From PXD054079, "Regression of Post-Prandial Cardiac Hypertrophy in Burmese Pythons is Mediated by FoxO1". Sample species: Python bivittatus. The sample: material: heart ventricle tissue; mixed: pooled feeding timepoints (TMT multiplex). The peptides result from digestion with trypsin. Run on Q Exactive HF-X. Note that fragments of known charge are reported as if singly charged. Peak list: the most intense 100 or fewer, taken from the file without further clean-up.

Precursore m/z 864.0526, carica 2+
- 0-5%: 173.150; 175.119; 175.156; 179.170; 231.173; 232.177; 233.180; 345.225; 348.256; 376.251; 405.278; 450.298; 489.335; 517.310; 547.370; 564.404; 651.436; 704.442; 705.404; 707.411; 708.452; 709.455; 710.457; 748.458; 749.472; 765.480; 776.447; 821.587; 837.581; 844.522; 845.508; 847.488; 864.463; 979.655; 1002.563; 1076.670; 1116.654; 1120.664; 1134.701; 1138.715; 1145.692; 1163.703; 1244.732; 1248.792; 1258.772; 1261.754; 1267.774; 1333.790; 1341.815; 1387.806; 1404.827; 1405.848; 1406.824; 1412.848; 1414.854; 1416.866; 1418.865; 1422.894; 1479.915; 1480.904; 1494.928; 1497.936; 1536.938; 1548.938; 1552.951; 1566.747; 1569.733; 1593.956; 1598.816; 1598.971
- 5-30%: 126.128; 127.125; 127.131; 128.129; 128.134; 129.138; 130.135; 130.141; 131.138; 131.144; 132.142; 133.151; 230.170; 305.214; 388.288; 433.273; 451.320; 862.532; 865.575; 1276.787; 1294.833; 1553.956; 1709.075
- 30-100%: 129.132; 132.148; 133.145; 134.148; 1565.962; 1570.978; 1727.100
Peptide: (tmtpro)-QK(tmtpro)PNSLK(tmtpro) (90%)
Modifications: a TMTpro tag on the N-terminus, a TMTpro tag on K2 and a TMTpro tag on K7 | Molecular formula: C59[13C]21H138N14[15N]6O20 | Calculated mass: 1726.0923 Da | Matched intensity: 71% | Bond coverage: 5 of 6 | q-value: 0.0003 | From protein: Nebulin-related-anchoring protein (NRAP, A0A9F2R2M4) | Protein positions: 859-865 | Taxon: Python bivittatus | Neutral mass: 1726.091 Da
Peaks accounted for:
1727.100	p
134.148	reporter ion
133.145	reporter ion
132.148	reporter ion
129.132	reporter ion
128.134	reporter ion
130.135	reporter ion
132.142	reporter ion
130.141	reporter ion
129.138	reporter ion
131.138	reporter ion
128.129	reporter ion
127.131	reporter ion
131.144	reporter ion
127.125	reporter ion
133.151	reporter ion
126.128	reporter ion
451.320	y1
1294.833	y6
433.273	b1
305.214	tag ion
1276.787	b6
837.581	a2
1163.703	b5
1076.670	b4
651.436	y3
1248.792	a6
564.404	y2
405.278	a1
765.480	y4
845.508	y5-NH3
1258.772	b6-H2O
844.522	y5-H2O
1145.692	b5-H2O
748.458	y4-NH3